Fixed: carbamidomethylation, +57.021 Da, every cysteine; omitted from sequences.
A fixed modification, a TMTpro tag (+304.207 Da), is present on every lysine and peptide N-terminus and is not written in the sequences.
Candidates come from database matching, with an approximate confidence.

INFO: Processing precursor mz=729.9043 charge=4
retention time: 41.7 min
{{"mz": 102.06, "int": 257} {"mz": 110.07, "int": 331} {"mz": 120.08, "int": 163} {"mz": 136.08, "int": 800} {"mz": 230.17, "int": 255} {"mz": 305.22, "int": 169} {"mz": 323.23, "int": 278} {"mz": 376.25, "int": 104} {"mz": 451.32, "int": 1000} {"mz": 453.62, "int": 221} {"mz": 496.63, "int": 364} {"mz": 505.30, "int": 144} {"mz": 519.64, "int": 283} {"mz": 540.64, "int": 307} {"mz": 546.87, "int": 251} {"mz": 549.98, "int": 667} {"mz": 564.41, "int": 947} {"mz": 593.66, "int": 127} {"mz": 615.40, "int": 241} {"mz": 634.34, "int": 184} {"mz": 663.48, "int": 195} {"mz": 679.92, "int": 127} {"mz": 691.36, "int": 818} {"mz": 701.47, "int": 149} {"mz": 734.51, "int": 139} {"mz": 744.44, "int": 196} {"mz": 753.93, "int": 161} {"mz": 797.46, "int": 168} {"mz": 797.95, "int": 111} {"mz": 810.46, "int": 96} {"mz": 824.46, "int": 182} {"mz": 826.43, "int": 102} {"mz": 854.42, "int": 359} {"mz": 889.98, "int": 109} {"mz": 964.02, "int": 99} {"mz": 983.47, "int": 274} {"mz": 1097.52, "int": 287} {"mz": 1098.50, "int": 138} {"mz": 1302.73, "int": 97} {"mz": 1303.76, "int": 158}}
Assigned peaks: {"451.32": "y1 +K", "564.41": "y2 +I", "663.48": "y3 +V", "734.51": "y4 +A", "546.87": "b4²⁺", "615.40": "b5²⁺ +H", "679.92": "b6²⁺ +E", "453.62": "b6³⁺", "744.44": "b7²⁺ +E", "496.63": "b7³⁺", "824.46": "b8²⁺ +C", "549.98": "b8³⁺", "889.98": "b9²⁺ +M", "593.66": "b9³⁺", "102.06": "Imm-E", "110.07": "Imm-H", "120.08": "Imm-F", "305.22": "whole tag"}
Top hit: IIKEHEECMFQEAVIK
Confidence in the match: 0.90
Molecular formula: C112[13C]21H217N25[15N]6O36S2
Precursor error: -6.5 ppm
Matched intensity: 51%
Cleavages seen: 10 of 15
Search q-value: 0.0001
Neutral mass: 2915.588 Da
Stretches of unproven order: I1-E4, F10-E12

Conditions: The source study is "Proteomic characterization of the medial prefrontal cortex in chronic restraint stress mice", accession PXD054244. Source species: Mus musculus. Conditions of this sample: material: medial prefrontal cortex. Proteins were proteolysed with trypsin. Instrument | Orbitrap Fusion Lumos.